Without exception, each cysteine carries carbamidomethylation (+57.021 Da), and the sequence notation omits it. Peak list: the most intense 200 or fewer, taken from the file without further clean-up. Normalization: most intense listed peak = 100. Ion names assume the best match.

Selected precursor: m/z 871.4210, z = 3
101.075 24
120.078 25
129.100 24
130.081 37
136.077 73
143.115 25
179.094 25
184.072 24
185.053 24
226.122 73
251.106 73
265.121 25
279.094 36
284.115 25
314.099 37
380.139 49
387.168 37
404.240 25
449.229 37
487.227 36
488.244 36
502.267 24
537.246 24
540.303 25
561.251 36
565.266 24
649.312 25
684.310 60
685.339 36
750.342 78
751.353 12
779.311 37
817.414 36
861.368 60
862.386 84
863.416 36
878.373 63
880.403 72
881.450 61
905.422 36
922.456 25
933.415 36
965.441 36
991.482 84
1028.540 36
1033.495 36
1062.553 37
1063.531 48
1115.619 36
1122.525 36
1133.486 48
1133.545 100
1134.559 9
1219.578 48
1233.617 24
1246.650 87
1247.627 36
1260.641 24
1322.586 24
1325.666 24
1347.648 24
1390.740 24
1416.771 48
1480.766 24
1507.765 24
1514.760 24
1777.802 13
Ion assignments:
- y4+, 449.23
- y7+, 750.34
- y8+, 878.37
- y9+, 991.48
- y11+, 1133.55
- y12+, 1246.65
- y14+, 1507.77
- b2+, 279.09
- b3+, 380.14
- b5+, 565.27
- b8+, 880.40
- b11+, 1219.58
- y5-NH3+, 561.25
- y8-NH3+, 861.37
- y9-H2O++, 487.23
- b8-H2O+, 862.39
- a2+, 251.11
- Imm-F, 120.08
- Imm-Y, 136.08
Ranked matches:
1. DYTGKDVTPQNFLAALQGDESTNK (90%)
Mass error: +0.4 ppm; Precursor neutral mass: 2611.241 Da; Stretches of unproven order: D1-Y2, G4-K5, D6-T8, P9-Q10, G18-E20, S21-K24

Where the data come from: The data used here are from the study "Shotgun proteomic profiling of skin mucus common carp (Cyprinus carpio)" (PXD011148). Taxon: Cyprinus carpio. Protein digestion was performed with trypsin. Instrument | TripleTOF 5600.